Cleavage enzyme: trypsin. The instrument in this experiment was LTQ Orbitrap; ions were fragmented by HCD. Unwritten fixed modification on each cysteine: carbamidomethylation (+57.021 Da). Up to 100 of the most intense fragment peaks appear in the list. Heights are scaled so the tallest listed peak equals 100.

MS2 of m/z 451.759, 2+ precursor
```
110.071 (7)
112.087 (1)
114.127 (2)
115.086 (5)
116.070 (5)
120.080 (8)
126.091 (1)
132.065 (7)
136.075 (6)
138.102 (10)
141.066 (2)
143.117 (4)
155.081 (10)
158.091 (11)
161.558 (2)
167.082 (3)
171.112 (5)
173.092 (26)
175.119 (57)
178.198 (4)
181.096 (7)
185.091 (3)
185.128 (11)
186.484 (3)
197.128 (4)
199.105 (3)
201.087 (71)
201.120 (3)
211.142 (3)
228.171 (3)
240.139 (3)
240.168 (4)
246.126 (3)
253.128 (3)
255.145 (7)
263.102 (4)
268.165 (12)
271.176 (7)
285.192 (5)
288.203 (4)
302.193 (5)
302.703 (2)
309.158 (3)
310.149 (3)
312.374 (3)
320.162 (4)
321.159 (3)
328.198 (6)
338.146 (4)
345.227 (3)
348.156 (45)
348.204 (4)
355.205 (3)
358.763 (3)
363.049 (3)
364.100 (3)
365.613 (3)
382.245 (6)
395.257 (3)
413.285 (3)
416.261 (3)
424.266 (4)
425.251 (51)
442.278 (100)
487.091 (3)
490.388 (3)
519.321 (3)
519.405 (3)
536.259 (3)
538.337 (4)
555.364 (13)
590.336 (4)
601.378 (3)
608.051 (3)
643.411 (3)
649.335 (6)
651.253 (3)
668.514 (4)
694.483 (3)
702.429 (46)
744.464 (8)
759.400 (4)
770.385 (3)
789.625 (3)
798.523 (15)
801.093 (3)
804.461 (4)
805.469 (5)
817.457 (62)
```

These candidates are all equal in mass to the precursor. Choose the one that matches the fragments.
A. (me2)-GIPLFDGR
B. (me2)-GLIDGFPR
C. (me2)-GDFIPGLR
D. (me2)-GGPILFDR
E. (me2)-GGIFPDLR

Option C: (me2)-GDFIPGLR.

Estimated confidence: 90%
Fragment annotation: 112.087 R-NH3 immonium, 120.080 F immonium, 143.117 internal-GL-CO, 155.081 internal-PG, 158.091 y1-NH3, 171.112 internal-GL, 173.092 a2, 175.119 y1, 201.087 b2, 211.142 internal-IP, 263.102 internal-DF, 268.165 internal-IPG, 271.176 y2-NH3, 288.203 y2, 320.162 a3, 328.198 y3-NH3, 345.227 y3, 348.156 b3, 424.266 y4-H2O, 425.251 y4-NH3, 442.278 y4, 538.337 y5-NH3, 555.364 y5, 702.429 y6, 817.457 y7